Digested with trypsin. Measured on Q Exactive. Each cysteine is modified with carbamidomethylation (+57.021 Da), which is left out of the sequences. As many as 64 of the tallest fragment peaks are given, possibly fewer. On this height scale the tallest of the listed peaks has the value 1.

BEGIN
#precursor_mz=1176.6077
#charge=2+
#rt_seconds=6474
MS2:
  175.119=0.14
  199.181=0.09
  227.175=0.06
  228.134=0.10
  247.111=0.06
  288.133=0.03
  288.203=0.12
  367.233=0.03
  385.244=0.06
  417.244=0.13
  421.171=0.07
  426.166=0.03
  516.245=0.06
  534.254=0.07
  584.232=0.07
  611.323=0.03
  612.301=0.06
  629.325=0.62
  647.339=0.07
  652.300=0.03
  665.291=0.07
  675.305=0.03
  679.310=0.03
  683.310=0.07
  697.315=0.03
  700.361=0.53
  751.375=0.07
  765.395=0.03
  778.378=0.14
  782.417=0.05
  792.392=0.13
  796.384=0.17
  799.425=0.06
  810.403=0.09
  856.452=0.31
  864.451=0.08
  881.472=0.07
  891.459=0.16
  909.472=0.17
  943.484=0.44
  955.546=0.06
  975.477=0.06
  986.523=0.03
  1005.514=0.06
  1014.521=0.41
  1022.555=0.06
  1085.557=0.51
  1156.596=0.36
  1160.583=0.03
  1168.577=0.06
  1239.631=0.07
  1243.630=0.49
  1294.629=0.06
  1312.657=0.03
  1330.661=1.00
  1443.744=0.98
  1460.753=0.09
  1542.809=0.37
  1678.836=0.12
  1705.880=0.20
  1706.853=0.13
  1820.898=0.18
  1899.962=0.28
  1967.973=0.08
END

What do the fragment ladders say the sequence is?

Precursor m/z 1176.6077, charge 2+, neutral mass 2351.201 Da.

In the y series, reading runs from the C-terminus and begins at water plus a proton (19.018):
y1 175.119: +156.101 = R
y2 288.203: +113.084 = L/I
y3 417.244: +129.041 = E
y5 629.325: +212.081 = a gap that could be D + P
y6 700.361: +71.036 = A
y7 799.425: +99.064 = V
y8 856.452: +57.027 = G
y9 943.484: +87.032 = S
y10 1014.521: +71.037 = A
y11 1085.557: +71.036 = A
y12 1156.596: +71.039 = A
y13 1243.630: +87.034 = S
y14 1330.661: +87.031 = S
y15 1443.744: +113.083 = L/I
y16 1542.809: +99.065 = V
y17 1705.880: +163.071 = Y
y18 1820.898: +115.018 = D
y19 1967.973: +147.075 = F
Taking the last y ion from MH+ leaves 384.24 = an unresolved gap

b series (read from the N-terminus; start 1.007, a proton):
b2 227.175: +226.168 = a mass that would fit L/I + L/I
b4 385.244: +158.069 = a gap that could be A + S, or G + T
b6 647.339: +262.095 = a gap that could be D + F, or M + M
b7 810.403: +163.064 = Y
b8 909.472: +99.069 = V
b9 1022.555: +113.083 = L/I

What the steps support is {226.168}{158.069}FDYVLSSAAASGVA{212.081}ELR; they leave the rest open. L stands for leucine or isoleucine, which have the same mass.

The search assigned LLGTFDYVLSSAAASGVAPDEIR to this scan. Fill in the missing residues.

226.168 = LL (calculated 226.168)
158.069 = GT (calculated 158.069)
212.081 = PD (calculated 212.080)
Total: 2351.201 Da calculated, 2351.201 Da from the precursor.

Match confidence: 0.99
Peak annotations:
1330.661 → y14
1443.744 → y15
629.325 → y5
700.361 → y6
1085.557 → y11
1243.630 → y13
943.484 → y9
1014.521 → y10
1542.809 → y16
1156.596 → y12
856.452 → y8
1705.880 → y17
1820.898 → y18
909.472 → b8
891.459 → b8-H2O
175.119 → y1
417.244 → y3
792.392 → b7-H2O
288.203 → y2
228.134 → int GVA
199.181 → a2
810.403 → b7
1967.973 → y19
647.339 → b6
881.472 → a8
421.171 → int GTFD
799.425 → y7
1022.555 → b9
227.175 → b2
975.477 → y19-H2O^2
612.301 → y5-NH3
385.244 → b4
1312.657 → y14-H2O
426.166 → int FDY
367.233 → b4-H2O